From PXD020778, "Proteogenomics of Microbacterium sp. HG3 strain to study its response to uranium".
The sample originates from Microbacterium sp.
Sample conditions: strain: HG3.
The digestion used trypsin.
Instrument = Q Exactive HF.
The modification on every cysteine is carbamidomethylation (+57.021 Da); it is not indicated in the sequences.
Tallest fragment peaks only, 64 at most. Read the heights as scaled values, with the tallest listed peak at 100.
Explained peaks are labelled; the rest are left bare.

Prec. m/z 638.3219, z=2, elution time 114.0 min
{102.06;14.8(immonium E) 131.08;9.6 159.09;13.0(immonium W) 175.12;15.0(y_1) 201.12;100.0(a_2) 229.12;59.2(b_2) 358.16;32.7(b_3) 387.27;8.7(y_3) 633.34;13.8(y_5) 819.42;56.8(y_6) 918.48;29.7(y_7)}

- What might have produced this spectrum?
  DLEVWMDVLR
Confidence: 99%
Other candidates: nothing close

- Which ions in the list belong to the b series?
  b2 and b3.

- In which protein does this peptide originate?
  Amidase (F6W70_02380, A0AAD3ZZ35, Microbacterium maritypicum), residues 459 to 468; the same sequence is also encoded elsewhere (other genes: 2).

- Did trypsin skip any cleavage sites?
  None present.